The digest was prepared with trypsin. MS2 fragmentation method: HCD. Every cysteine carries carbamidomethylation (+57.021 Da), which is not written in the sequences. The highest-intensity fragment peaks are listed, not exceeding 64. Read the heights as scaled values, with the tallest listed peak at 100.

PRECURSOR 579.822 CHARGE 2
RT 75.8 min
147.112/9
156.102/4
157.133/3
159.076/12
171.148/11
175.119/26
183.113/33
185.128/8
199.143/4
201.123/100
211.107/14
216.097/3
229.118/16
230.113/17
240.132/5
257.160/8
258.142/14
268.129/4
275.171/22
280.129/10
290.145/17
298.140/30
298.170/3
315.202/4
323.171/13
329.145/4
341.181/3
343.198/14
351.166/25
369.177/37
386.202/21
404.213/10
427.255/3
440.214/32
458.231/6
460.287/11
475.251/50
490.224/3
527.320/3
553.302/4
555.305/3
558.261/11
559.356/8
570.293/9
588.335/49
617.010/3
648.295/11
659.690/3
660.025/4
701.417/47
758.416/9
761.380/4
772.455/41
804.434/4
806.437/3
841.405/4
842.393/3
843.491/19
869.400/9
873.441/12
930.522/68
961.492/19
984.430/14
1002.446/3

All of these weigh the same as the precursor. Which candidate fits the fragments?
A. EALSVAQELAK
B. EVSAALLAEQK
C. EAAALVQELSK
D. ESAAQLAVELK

B, which is EVSAALLAEQK.

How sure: almost certain, 99%
Fragment ions: 201.123 is a2, 930.522 is y9, 475.251 is y4, 588.335 is y5, 701.417 is y6, 772.455 is y7, 369.177 is b4-H2O, 440.214 is b5-H2O, 298.140 is b3-H2O, 275.171 is y2, 386.202 is y3-H2O, 843.491 is y8, 230.113 is internal SAA, 229.118 is b2, 258.142 is y2-NH3, 211.107 is b2-H2O, 343.198 is internal SAAL, 159.076 is internal SA, 404.213 is y3, 147.112 is y1, 257.160 is y2-H2O, 185.128 is internal AL, 329.145 is internal AEQ, 553.302 is b6-H2O, 427.255 is internal LLAE, 157.133 is internal AL-CO